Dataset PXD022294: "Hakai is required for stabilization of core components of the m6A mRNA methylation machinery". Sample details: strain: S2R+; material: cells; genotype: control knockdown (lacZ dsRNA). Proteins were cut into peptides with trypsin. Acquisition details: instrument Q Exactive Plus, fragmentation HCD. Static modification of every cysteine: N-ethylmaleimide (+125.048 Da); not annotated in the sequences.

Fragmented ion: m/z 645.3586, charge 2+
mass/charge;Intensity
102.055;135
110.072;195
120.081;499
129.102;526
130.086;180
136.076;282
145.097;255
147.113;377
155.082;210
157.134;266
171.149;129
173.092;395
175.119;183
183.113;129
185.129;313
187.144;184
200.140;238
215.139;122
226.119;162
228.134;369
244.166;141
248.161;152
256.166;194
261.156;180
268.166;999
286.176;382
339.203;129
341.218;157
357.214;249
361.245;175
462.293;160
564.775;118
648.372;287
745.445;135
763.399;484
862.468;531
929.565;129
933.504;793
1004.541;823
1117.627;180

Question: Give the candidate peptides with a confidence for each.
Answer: {"ATLAAVDWTLTK": 0.99}

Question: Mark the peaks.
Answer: 147.113 -> y1 +K, 248.161 -> y2 +T, 361.245 -> y3 +L, 462.293 -> y4 +T, 648.372 -> y5 +W, 763.399 -> y6 +D, 862.468 -> y7 +V, 933.504 -> y8 +A, 1004.541 -> y9 +A, 1117.627 -> y10 +L, 173.092 -> b2 +AT, 286.176 -> b3 +L, 357.214 -> b4 +A, 129.102 -> y1-H2O, 130.086 -> y1-NH3, 155.082 -> b2-H2O, 268.166 -> b3-H2O, 339.203 -> b4-H2O, 145.097 -> a2, 157.134 -> internal LA-CO, 185.129 -> internal LA, 187.144 -> internal TL-CO, 215.139 -> internal TL, 256.166 -> internal LAA

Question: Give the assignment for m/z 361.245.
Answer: The peak at m/z 361.245 is assigned to y3, which represents the last 3 residues (LTK), charge 1+.

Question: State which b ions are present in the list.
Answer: b2, b3 and b4.